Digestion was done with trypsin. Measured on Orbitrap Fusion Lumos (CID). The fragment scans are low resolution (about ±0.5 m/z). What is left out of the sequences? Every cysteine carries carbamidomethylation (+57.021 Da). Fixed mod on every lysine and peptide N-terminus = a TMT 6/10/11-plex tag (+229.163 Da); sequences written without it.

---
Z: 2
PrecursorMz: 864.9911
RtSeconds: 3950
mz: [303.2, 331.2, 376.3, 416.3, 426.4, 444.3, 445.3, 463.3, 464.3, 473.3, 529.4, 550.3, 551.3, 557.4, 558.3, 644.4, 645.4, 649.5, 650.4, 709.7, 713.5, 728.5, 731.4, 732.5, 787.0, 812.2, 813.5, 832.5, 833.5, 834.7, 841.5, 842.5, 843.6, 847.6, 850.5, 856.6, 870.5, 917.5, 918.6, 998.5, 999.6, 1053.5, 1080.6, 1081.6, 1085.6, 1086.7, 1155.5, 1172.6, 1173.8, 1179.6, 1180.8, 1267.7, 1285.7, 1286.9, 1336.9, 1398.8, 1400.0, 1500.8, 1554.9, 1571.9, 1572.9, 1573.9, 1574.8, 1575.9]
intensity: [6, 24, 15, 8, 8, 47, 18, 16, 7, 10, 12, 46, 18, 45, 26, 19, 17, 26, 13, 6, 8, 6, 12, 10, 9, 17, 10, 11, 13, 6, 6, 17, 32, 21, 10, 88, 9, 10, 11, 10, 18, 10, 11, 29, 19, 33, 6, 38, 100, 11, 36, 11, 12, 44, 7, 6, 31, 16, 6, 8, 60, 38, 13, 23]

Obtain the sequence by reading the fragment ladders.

The precursor ion (m/z 864.9911, charge 2+) has a neutral mass of 1727.968 Da.

The y ions, taken from the C-terminus, build up from water plus a proton (19.018):
y1 376.3: +357.3 = K(+229.16)
y2 463.3: +87.0 = S
y3 550.3: +87.0 = S
y4 649.5: +99.2 = V
y? 998.5: +349.0 = a gap consistent with W + Y
y? 1085.6: +87.1 = S
y? 1172.6: +87.0 = S
y? 1285.7: +113.1 = L/I
y? 1398.8: +113.1 = L/I
Intact peptide (MH+) less the final y ion: 330.2 = T with the terminal +229.16

b ladder, read from the N-terminal end, beginning with a proton (1.007):
b1 331.2: +330.2 = T with the terminal +229.16
b2 444.3: +113.1 = L/I
b3 557.4: +113.1 = L/I
b4 644.4: +87.0 = S
b5 731.4: +87.0 = S
b? 917.5: +186.1 = a gap consistent with W, or A + D, or E + G, or S + V
b? 1080.6: +163.1 = Y
b? 1179.6: +99.0 = V
Spacing between the final b ion and MH+ minus water: 531.4 = a gap that this step does not resolve

These singly charged ions give only part of the sequence: TLLSS{186.1}YVSSK. Read L as L or I.

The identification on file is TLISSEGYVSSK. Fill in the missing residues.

186.1 = EG (calculated 186.064)
Calculated mass 1727.971 Da; observed 1727.968 Da.

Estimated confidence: secure, 99%
Fragment matches: 376.3 = y(1), 463.3 = y(2), 550.3 = y(3), 649.5 = y(4), 998.5 = y(7), 1085.6 = y(8), 1172.6 = y(9), 1285.7 = y(10), 1398.8 = y(11), 331.2 = b(1), 444.3 = b(2), 557.4 = b(3), 644.4 = b(4), 731.4 = b(5), 917.5 = b(7), 1080.6 = b(8), 1179.6 = b(9), 1155.5 = y(9)-NH3, 1267.7 = y(10)-H2O, 713.5 = b(5)-H2O, 842.5 = b(6)-H2O, 303.2 = a(1), 416.3 = a(2), 529.4 = a(3), 832.5 = a(6), 426.4 = y(6)-H2O++ or b(2)-H2O, 551.3 = y(3) 13C, 650.4 = y(4) 13C